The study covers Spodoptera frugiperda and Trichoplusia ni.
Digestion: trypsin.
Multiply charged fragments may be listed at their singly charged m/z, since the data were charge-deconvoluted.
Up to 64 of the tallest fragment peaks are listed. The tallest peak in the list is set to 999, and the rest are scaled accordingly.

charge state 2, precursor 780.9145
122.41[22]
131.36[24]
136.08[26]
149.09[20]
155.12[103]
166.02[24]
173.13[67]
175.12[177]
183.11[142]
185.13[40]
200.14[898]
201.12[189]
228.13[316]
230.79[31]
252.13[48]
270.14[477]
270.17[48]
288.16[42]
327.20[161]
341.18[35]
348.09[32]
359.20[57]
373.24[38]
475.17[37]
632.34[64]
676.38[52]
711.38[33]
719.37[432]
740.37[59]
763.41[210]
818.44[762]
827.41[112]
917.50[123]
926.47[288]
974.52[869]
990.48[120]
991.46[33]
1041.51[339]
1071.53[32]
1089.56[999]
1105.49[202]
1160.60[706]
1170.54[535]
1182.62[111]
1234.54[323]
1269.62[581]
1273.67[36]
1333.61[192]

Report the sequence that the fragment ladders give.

Since the precursor at m/z 780.9145 has charge 2+, its neutral mass is 1559.814 Da.

y series, reading in from the C-terminus, initial value water plus a proton (19.018):
y1 175.12: +156.10 = R
y ion 632.34: +457.22 = residues left unassigned
y ion 719.37: +87.03 = S
y ion 818.44: +99.07 = V
y ion 917.50: +99.06 = V
y ion 974.52: +57.02 = G
y ion 1089.56: +115.04 = a gap consistent with D
y ion 1160.60: +71.04 = A
y ion 1273.67: +113.07 = L/I
From the last y ion to the intact peptide (MH+): 287.15 = a gap, perhaps M + R

b ions read from the N-terminal end; the starting point is a proton (1.007):
b2 201.12: +200.11 = a gap, perhaps L/I + S, or T + V
b3 288.16: +87.04 = S

From these steps alone: [gap 200.11]SLA[gap 115.04]GVVS[gap 457.22]R. Each L may be isoleucine.

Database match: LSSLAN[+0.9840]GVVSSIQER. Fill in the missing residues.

The gap of 200.11 is LS, calculated 200.116.
The gap of 115.04 is N[+0.9840], calculated 115.027.
The gap of 457.22 is SIQE, calculated 457.217.
Its calculated mass is 1559.816 Da, and the precursor gives 1559.814.

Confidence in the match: 0.99
Fragment assignments: 173.13 = a2; 175.12 = y1; 183.11 = b2-H2O; 185.13 = LA internal; 201.12 = b2; 270.14 = b3-H2O; 288.16 = b3; 359.20 = SSLA internal; 632.34 = y5; 719.37 = y6; 818.44 = y7; 917.50 = y8; 974.52 = y9; 1071.53 = y10-H2O; 1089.56 = y10; 1160.60 = y11; 1273.67 = y12